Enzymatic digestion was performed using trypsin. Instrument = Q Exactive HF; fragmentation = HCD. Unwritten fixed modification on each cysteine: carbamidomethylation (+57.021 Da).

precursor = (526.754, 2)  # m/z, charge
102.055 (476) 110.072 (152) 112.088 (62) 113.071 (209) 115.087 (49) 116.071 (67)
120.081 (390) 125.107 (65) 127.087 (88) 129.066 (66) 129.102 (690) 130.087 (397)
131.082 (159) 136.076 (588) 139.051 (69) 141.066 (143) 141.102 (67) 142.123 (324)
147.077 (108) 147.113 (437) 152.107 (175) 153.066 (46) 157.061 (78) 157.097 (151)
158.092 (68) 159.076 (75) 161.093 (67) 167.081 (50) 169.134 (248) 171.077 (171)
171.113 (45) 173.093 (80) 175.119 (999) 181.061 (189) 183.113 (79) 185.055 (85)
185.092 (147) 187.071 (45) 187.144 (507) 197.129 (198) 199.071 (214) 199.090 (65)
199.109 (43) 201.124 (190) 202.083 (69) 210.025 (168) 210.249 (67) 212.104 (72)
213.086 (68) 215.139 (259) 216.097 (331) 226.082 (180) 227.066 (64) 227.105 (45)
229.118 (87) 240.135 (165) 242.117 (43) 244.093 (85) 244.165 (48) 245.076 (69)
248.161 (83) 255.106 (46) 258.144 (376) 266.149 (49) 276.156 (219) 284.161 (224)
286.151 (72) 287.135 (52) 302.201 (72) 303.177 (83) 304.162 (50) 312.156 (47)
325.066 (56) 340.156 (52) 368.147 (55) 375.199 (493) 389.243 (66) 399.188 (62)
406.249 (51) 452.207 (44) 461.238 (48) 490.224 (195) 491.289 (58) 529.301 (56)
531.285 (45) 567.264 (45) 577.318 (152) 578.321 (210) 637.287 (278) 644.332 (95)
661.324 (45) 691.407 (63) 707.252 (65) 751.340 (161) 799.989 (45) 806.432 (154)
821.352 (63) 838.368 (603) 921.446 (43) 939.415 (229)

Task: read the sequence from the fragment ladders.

The precursor sits at m/z 526.754 with charge 2+, so the neutral mass is 1051.493 Da.

y ladder as read from the C-terminus, with water plus a proton (19.018) as the base:
y1 175.119: +156.101 = R
y2 304.162: +129.043 = E
y3 375.199: +71.037 = A
y4 490.224: +115.025 = D
y5 637.287: +147.063 = F
y6 751.340: +114.053 = N
y7 838.368: +87.028 = S
y8 939.415: +101.047 = T
Taking the last y ion from MH+ leaves 113.09 = L/I

Sequence matched: LTSNFDAER (theoretical mass 1051.493 Da). The masses do not tell L from I, so that choice is not read from the ladders.

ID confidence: 0.99
Annotated peaks:
- 175.12: y1
- 838.37: y7
- 187.14: a2
- 375.20: y3
- 102.06: imm E
- 120.08: imm F
- 637.29: y5
- 215.14: b2
- 939.42: y8
- 284.16: b3-H2O
- 197.13: b2-H2O
- 490.22: y4
- 751.34: y6
- 286.15: y2-H2O
- 158.09: y1-NH3
- 821.35: y7-NH3
- 112.09: imm R-NH3
- 399.19: b4-NH3
- 287.14: y2-NH3
- 304.16: y2